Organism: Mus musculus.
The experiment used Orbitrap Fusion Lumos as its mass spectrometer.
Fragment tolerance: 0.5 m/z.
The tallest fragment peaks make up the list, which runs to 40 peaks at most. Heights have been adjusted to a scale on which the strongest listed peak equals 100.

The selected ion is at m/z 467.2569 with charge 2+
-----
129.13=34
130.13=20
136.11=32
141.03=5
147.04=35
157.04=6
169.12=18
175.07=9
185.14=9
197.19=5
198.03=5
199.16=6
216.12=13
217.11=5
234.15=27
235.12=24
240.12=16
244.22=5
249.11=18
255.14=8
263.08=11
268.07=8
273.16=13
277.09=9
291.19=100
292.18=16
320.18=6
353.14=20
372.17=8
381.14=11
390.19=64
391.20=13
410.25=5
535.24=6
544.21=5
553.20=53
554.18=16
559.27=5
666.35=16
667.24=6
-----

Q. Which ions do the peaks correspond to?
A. 291.19 (y3), 390.19 (y4), 553.20 (y5), 147.04 (y1), 129.13 (y1-18), 136.11 (imm(Y)), 234.15 (y2), 353.14 (a4), 169.12 (b2), 240.12 (a3), 666.35 (y6), 554.18 (y5 13C), 273.16 (y3-18), 216.12 (y2-18), 391.20 (y4 13C), 381.14 (b4), 277.09 (y5^2), 372.17 (y4-18), 268.07 (b3), 667.24 (y6 13C), 535.24 (y5-18), 544.21 (b5), 141.03 (a2)

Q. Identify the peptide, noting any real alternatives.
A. [-18.0106]-EGVLYVGSK
Match confidence: secure

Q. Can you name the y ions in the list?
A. y1, y2, y3, y4, y5 and y6.

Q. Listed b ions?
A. b2, b3, b4 and b5.

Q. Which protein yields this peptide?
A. Alpha-synuclein (Snca, O55042), residues 35 to 43 (shared; other genes: 1).